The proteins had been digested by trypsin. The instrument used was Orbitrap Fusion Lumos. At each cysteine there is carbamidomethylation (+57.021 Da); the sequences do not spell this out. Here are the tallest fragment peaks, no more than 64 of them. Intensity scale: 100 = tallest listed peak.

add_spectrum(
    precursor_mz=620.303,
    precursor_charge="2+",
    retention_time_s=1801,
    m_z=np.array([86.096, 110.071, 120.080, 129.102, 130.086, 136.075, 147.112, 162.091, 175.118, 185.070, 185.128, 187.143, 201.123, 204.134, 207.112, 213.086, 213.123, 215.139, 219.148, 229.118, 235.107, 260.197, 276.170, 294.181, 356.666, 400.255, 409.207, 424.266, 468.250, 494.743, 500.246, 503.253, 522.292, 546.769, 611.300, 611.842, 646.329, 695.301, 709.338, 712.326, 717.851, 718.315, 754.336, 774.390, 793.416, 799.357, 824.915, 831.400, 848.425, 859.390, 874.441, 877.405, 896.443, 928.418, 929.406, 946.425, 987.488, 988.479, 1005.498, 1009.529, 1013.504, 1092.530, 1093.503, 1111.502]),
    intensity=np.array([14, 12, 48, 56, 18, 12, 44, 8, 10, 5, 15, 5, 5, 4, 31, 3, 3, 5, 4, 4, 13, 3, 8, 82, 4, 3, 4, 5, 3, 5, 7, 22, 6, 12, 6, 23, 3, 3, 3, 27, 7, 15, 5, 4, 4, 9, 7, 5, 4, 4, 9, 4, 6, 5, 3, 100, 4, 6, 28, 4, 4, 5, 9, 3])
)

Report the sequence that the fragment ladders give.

The precursor has m/z 620.303 and charge 2+, which gives a neutral mass of 1238.591 Da.

y series (read from the C-terminus; start 19.018, water plus a proton):
y1 147.112: +128.094 = K
y2 294.181: +147.069 = F
y3 409.207: +115.026 = D
y4 522.292: +113.085 = L/I
y6 793.416: +271.124 = a gap, perhaps D + R
y8 1005.498: +212.082 = a gap, perhaps D + P
y9 1092.530: +87.032 = S
MH+ - last y ion: 147.07 = F

b ladder (N-terminus first), start = proton (1.007):
b2 235.107: +234.100 = a gap, perhaps A + Y, or F + S, or H + P
b(n) 718.315: +483.208 = residues not identified by this step
b(n) 831.400: +113.085 = L/I
b(n) 946.425: +115.025 = D
b(n) 1093.503: +147.078 = F
Gap between the last b ion and the whole peptide (MH+, less water): 128.09 = K

These steps get as far as FS<212.082><271.124>LDFK, leaving the gaps open. Leu and Ile weigh the same, so both are written L.

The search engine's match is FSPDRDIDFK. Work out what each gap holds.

- PD: calculated 212.080, observed 212.082
- RD: calculated 271.128, observed 271.124
Its calculated mass is 1238.593 Da, and the precursor gives 1238.591.

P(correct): 99%
Assigned peaks:
86.10 → imm. L/I
120.08 → imm. F
129.10 → y1-H2O+
130.09 → y1-NH3+
147.11 → y1+
201.12 → internal DI-CO
207.11 → a2+
213.09 → internal PD
229.12 → internal DI
235.11 → b2+
276.17 → y2-H2O+
294.18 → y2+
409.21 → y3+
494.74 → y8-NH3++
500.25 → internal DRDI
503.25 → y8++
522.29 → y4+
546.77 → y9++
611.30 → precursor-H2O++
712.33 → internal PDRDID
718.32 → b6+
793.42 → y6+
831.40 → b7+
928.42 → b8-H2O+
929.41 → b8-NH3+
946.43 → b8+
987.49 → y8-H2O+
988.48 → y8-NH3+
1005.50 → y8+
1092.53 → y9+
1093.50 → b9+